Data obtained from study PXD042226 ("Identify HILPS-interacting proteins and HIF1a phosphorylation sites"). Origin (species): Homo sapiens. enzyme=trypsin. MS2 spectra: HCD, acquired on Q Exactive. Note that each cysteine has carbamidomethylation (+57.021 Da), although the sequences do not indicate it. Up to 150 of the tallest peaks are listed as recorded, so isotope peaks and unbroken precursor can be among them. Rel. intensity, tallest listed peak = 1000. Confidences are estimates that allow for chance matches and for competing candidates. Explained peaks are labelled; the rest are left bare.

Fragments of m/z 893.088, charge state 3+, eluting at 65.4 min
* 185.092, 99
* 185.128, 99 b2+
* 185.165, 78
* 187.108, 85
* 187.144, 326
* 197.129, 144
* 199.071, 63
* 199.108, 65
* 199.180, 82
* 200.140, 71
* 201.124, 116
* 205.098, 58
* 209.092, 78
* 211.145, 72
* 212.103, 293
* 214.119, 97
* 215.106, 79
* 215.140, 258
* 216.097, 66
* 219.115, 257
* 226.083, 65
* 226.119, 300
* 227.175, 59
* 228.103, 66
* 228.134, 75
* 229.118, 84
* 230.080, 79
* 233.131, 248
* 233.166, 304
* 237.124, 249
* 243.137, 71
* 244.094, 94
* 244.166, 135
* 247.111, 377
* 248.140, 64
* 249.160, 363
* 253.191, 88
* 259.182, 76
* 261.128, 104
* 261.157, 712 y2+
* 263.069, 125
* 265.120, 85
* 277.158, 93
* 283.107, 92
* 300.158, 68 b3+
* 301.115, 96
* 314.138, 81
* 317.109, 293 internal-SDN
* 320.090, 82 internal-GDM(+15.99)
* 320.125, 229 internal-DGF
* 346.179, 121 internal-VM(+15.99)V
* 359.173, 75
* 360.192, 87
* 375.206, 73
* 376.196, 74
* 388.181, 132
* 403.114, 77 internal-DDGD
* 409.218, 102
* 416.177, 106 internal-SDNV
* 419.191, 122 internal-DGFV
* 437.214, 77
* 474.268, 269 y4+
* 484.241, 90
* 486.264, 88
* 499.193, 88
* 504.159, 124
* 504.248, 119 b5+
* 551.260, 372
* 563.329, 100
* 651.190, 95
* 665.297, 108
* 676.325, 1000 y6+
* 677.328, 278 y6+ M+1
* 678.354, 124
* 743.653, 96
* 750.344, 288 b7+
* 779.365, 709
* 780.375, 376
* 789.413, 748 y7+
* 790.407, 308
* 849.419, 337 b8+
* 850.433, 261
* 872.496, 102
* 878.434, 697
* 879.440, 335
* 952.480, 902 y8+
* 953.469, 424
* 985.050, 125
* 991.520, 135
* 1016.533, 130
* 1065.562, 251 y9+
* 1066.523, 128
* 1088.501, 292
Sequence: ALDGFVM(+15.99)VLTDDGDM(+15.99)IYISDNVNK - 0.90
PTMs: oxidation on M7 and oxidation on M15
Theoretical neutral mass: 2676.2299 Da
Intensity explained: 34%
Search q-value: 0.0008
Protein: Hypoxia-inducible factor 1-alpha (HIF1A, Q16665)
Protein positions: 95-118
Organism: Homo sapiens
Order not fixed by the main ion series: A1-L2, G4-F5, V6-M7, L9-M15, S19-D20, N21-V22, N23-K24